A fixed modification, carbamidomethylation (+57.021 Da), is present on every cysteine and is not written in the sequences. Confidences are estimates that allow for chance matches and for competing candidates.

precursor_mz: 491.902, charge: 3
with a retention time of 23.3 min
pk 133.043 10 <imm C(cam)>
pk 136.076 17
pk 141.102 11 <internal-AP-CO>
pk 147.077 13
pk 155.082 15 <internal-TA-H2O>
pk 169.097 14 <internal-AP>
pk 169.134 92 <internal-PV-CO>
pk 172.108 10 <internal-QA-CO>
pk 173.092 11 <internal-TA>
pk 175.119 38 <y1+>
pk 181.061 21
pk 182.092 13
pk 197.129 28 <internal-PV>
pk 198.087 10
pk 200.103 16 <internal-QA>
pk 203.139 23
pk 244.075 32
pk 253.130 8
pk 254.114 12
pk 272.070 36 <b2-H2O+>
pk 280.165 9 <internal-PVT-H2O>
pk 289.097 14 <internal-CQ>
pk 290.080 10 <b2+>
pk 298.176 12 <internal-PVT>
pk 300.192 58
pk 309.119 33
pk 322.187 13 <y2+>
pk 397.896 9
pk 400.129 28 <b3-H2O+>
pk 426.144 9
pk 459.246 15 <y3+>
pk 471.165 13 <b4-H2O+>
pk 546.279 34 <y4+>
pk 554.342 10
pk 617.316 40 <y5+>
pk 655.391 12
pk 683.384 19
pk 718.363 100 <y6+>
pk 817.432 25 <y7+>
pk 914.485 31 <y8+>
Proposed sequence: ECQAAPVTASHFR (confidence 0.99)
PTMs: only the fixed ones; Bond coverage: 9 of 12; Protein: Cartilage intermediate layer protein 2 (CILP2, F7CCP9); Residues: 887-899

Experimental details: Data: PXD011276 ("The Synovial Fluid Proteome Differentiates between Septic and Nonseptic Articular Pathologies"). Species: Equus caballus. Conditions of this sample: material: synovial fluid; health: osteoarthritis; extract: ProteoMiner low-abundance protein enrichment, on-bead tryptic digest. The protein sample was treated with trypsin for digestion. Spectra were acquired on Q Exactive.